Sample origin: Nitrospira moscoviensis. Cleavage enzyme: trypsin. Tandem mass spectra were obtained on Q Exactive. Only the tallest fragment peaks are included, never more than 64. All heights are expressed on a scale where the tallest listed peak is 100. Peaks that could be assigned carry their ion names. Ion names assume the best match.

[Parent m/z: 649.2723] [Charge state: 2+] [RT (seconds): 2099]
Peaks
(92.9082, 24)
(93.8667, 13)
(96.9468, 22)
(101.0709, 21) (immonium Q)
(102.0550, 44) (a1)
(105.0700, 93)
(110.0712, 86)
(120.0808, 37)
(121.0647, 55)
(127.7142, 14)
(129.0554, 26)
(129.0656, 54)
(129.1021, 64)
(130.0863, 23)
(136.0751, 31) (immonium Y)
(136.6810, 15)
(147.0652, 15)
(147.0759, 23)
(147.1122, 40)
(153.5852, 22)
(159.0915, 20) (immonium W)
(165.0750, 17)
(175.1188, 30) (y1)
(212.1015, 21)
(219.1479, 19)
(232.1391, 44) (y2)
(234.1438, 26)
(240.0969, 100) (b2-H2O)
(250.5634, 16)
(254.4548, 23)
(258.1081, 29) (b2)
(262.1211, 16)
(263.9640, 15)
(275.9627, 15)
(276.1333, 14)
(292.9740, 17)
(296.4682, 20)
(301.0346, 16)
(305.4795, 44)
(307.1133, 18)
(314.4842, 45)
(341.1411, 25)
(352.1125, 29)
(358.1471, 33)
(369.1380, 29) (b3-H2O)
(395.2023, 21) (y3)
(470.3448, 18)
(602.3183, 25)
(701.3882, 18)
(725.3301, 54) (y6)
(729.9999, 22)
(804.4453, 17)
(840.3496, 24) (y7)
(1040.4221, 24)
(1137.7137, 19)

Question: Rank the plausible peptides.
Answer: EQEADGSWYGR [99%]

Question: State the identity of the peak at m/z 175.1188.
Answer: m/z 175.1188 = y1; the last residue (R), charge 1+.

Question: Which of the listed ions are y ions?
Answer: y1, y2, y3, y6 and y7.

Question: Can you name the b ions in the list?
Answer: b2.